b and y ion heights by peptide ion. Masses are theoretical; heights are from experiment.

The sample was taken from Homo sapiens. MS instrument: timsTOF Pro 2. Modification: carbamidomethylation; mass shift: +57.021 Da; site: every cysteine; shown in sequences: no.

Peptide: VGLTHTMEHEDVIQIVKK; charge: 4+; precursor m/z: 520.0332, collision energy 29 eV
275.208  41.0 <y(2)>
374.276  100.0 <y(3)>
487.360  23.5 <y(4)>
508.288  32.5 <b(5)>
536.324  44.6 <y(9)(2+)>
604.854  41.6 <y(10)(2+)>
609.336  22.9 <b(6)>
615.419  34.3 <y(5)>
625.777  91.0 <b(11)(2+)>
669.375  47.0 <y(11)(2+)>
675.311  48.8 <b(12)(2+)>
728.503  56.0 <y(6)>
731.853  71.7 <b(13)(2+)>
734.895  48.8 <y(12)(2+)>
740.376  67.5 <b(7)>
785.419  51.2 <y(13)(2+)>
795.883  68.1 <b(14)(2+)>
827.571  33.7 <y(7)>
853.948  29.5 <y(14)(2+)>
904.472  32.5 <y(15)(2+)>
942.598  30.7 <y(8)>
1071.641  12.0 <y(9)>
1250.547  26.5 <b(11)>
1337.742  35.5 <y(11)>
1462.699  10.8 <b(13)>

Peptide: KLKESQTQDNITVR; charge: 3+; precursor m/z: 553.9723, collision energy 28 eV
375.235  69.7 <y(3)>
408.235  40.6 <b(7)(2+)>
472.264  50.9 <b(8)(2+)>
473.751  45.3 <y(8)(2+)>
488.319  70.9 <y(4)>
529.777  100.0 <b(9)(2+)>
537.781  80.3 <y(9)(2+)>
586.356  22.6 <b(5)>
586.799  36.7 <b(10)(2+)>
602.362  32.9 <y(5)>
643.341  33.8 <b(11)(2+)>
714.414  22.2 <b(6)>
717.389  28.6 <y(6)>
766.407  53.9 <y(13)(2+)>
815.462  20.1 <b(7)>
845.448  53.9 <y(7)>
946.495  23.1 <y(8)>
1161.586  22.6 <y(10)>

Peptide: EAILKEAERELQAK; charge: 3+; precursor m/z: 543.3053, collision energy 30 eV
346.208  24.1 <y(3)>
372.722  71.4 <y(6)(2+)>
472.762  40.6 <y(8)(2+)>
537.283  35.3 <y(9)(2+)>
601.330  100.0 <y(10)(2+)>
641.854  32.2 <b(11)(2+)>
657.872  96.0 <y(11)(2+)>
684.393  9.8 <b(6)>
714.414  47.3 <y(12)(2+)>
741.402  46.0 <b(13)(2+)>
749.933  22.8 <y(13)(2+)>
755.430  19.6 <b(7)>
873.479  26.3 <y(7)>
944.516  26.3 <y(8)>
1073.559  8.9 <y(9)>
1201.654  29.9 <y(10)>

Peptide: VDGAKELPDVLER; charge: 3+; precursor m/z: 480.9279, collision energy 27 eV
417.246  41.8 <y(3)>
471.256  38.0 <b(5)>
516.314  31.6 <y(4)>
549.811  48.7 <y(9)(2+)>
600.299  70.3 <b(6)>
613.841  55.7 <y(11)(2+)>
631.341  51.3 <y(5)>
671.354  100.0 <y(12)(2+)>
713.383  43.0 <b(7)>
728.394  55.7 <y(6)>
841.478  35.4 <y(7)>
925.463  24.7 <b(9)>
970.520  19.0 <y(8)>

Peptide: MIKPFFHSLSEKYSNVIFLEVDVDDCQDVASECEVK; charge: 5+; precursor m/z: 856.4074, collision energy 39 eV
375.224  35.0 <y(3)>
461.221  60.2 <y(8)(2+)>
535.254  19.5 <y(4)>
582.764  100.0 <y(10)(2+)>
662.779  69.1 <y(11)(2+)>
664.297  40.6 <y(5)>
751.329  42.3 <y(6)>
822.366  82.1 <y(7)>
921.435  61.8 <y(8)>
954.987  27.6 <b(16)(2+)>
1011.529  72.4 <b(17)(2+)>
1036.462  26.0 <y(9)>
1085.064  69.1 <b(18)(2+)>
1101.591  26.0 <b(9)>
1141.606  39.0 <b(19)(2+)>
1164.520  8.9 <y(10)>
1206.127  44.7 <b(20)(2+)>
1255.661  61.0 <b(21)(2+)>
1324.551  51.2 <y(11)>
1420.222  40.6 <b(24)(2+)>
1554.605  19.5 <y(13)>

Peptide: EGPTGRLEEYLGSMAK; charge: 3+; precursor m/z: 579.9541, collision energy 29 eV
493.244  80.0 <y(5)>
606.328  85.7 <y(6)>
677.345  78.6 <y(12)(2+)>
727.869  77.1 <y(13)(2+)>
769.391  15.7 <y(7)>
776.395  94.3 <y(14)(2+)>
898.434  100.0 <y(8)>

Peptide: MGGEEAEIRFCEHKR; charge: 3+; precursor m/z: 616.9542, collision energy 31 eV
246.091  40.6 <b(3)>
375.133  27.2 <b(4)>
440.273  44.6 <y(3)>
504.176  29.2 <b(5)>
516.761  37.6 <y(7)(2+)>
573.303  60.9 <y(8)(2+)>
637.825  31.2 <y(9)(2+)>
673.343  43.6 <y(10)(2+)>
704.256  19.3 <b(7)>
729.346  55.5 <y(5)>
737.865  48.5 <y(11)(2+)>
802.386  58.9 <y(12)(2+)>
830.897  92.6 <y(13)(2+)>
859.407  100.0 <y(14)(2+)>

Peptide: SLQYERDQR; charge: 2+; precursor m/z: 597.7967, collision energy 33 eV
303.178  100.0 <y(2)>
329.182  77.5 <b(3)>
418.204  58.7 <y(3)>
574.306  57.5 <y(4)>
703.348  78.8 <y(5)>
892.416  71.2 <b(7)>
994.470  28.8 <y(7)>
1020.474  33.7 <b(8)>

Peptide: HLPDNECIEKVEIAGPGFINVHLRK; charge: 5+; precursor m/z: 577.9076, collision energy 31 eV
251.150  37.1 <b(2)>
303.214  48.6 <y(2)>
326.716  53.3 <y(5)(2+)>
348.203  13.7 <b(3)>
353.661  20.9 <b(6)(2+)>
383.738  20.6 <y(6)(2+)>
416.298  24.9 <y(3)>
433.677  20.9 <b(7)(2+)>
440.280  35.8 <y(7)(2+)>
463.230  13.4 <b(4)>
490.219  30.5 <b(8)(2+)>
513.814  27.7 <y(8)(2+)>
542.325  100.0 <y(9)(2+)>
553.357  54.2 <y(4)>
577.273  53.6 <b(5)>
590.851  80.4 <y(10)(2+)>
618.788  23.7 <b(10)(2+)>
619.362  80.4 <y(11)(2+)>
652.425  26.8 <y(5)>
654.880  38.0 <y(12)(2+)>
668.322  70.7 <b(11)(2+)>
706.315  29.9 <b(6)>
711.422  23.0 <y(13)(2+)>
732.843  98.7 <b(12)(2+)>
766.468  72.0 <y(6)>
775.944  41.4 <y(14)(2+)>
789.385  24.0 <b(13)(2+)>
824.904  13.1 <b(14)(2+)>
825.478  21.2 <y(15)(2+)>
853.414  19.6 <b(15)(2+)>
866.346  48.3 <b(7)>
879.552  47.0 <y(7)>
954.047  17.4 <y(17)(2+)>
979.430  17.8 <b(8)>
1026.621  19.0 <y(8)>
1083.642  17.8 <y(9)>
1108.473  48.9 <b(9)>
1180.695  26.2 <y(10)>
1236.568  26.2 <b(10)>
1237.716  5.9 <y(11)>
1550.880  9.0 <y(14)>

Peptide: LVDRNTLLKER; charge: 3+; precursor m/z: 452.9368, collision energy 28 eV
299.669  47.7 <b(5)(2+)>
304.162  50.8 <y(2)>
406.735  36.4 <b(7)(2+)>
432.257  31.4 <y(3)>
484.288  20.8 <b(4)>
515.312  31.1 <y(8)(2+)>
545.341  37.5 <y(4)>
572.825  94.7 <y(9)(2+)>
598.331  25.0 <b(5)>
622.359  100.0 <y(10)(2+)>
658.425  44.3 <y(5)>
699.378  66.7 <b(6)>
812.462  23.1 <b(7)>